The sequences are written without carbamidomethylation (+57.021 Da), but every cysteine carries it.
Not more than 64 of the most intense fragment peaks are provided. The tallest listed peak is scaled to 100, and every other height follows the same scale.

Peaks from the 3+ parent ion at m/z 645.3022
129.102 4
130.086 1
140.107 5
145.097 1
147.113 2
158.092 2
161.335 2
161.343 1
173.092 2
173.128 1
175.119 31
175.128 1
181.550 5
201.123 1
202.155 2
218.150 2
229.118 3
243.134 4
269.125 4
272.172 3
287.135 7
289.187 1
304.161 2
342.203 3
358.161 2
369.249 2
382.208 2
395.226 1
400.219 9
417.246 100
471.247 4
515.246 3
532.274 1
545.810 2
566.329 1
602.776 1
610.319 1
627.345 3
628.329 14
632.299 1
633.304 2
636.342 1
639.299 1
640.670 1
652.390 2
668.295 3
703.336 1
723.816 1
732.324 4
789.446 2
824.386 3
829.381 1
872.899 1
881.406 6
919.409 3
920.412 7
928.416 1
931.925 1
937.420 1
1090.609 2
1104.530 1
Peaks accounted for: y1 +K at 147.11, y2 +A at 218.15, y3 +A at 289.19, y3 2+ at 145.10, y8 at 919.41, y10 2+ +RE at 602.78, y11 2+ +M at 668.30, y12 2+ +Q at 732.32, y13 2+ +K(prop) at 824.39, y14 2+ +N at 881.41, y15 2+ +T at 931.93, b2 +AT at 173.09, b3 +N at 287.14, y1-H2O at 129.10, y1-NH3 at 130.09, y2-NH3 at 201.12, y4-H2O at 400.22, y12-NH3 2+ at 723.82, y14-NH3 2+ at 872.90, b3-H2O at 269.13, p-H2O 3+ at 639.30
Call: ATNK(prop)QMREEDQEEAAK
Estimated confidence: high
Not ruled out: none
PTMs: propionylation on K4
Formula: C77H128N24O32S
Monoisotopic mass: 1932.8847 Da
Error: +0.0 ppm
Share of listed intensity explained: 21%
Backbone bonds with an ion: 10 of 15
Protein: Ribosome biogenesis regulatory protein homolog (RRS1, Q15050)
Neutral mass: 1932.885 Da
Residues the ladder does not order: R7-E8, E9-E13

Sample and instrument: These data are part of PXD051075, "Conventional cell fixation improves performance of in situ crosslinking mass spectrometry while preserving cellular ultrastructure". The study covers Escherichia coli and Homo sapiens. The sample: strain: A549; material: cells; treatment: no fixation; dose: 1 mM labeling reagent; time: 30 min labeling; medium: Ham's F-12K with 10% FBS. The protease used was trypsin. Spectra were recorded on Orbitrap Eclipse using HCD fragmentation.